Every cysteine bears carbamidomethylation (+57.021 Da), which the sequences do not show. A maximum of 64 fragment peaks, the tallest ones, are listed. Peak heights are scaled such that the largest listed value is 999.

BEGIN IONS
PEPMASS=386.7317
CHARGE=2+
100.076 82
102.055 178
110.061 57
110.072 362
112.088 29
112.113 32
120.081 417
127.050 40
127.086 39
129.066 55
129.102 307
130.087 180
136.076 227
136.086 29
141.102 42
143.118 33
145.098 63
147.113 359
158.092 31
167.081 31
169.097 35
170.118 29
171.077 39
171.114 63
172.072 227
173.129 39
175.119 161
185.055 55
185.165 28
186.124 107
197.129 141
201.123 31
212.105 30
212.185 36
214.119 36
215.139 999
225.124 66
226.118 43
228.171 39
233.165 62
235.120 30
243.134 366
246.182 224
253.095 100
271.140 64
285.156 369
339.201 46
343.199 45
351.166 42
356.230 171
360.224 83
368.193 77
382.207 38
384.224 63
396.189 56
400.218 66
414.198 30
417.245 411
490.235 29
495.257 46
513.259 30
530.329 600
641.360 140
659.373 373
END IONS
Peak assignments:
  102.06 E immonium
  129.10 y1-H2O
  130.09 y1-NH3
  143.12 IG-CO internal
  147.11 y1
  171.11 IG internal
  172.07 GN internal
  186.12 NV-CO internal
  214.12 NV internal
  215.14 a2
  225.12 b2-H2O
  228.17 y2-H2O
  243.13 b2
  246.18 y2
  271.14 GNV internal
  285.16 IGN internal
  343.20 y3-NH3
  360.22 y3
  384.22 IGNV internal
  400.22 y4-NH3
  414.20 EIGN internal
  417.25 y4
  530.33 y5
  641.36 y6-H2O
  659.37 y6
Possible sequences: {"IEIGNVK": "confident"}
Modified residues: none; Elemental formula: C34H61N9O11; Error: -0.3 ppm; Matched intensity: 65%; Cleavages seen: 6 of 6; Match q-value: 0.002; From protein: Aconitate hydratase (acnA, Q0K8F1); Location: 382-388; Organism: Cupriavidus necator; Residues whose order the peaks leave open: none

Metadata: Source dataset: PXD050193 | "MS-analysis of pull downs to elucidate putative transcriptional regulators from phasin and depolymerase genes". Organism(s): Cupriavidus necator H16. Digestion: trypsin. Spectra from Q Exactive HF. The software merged each recognised isotope cluster into one peak at charge 1.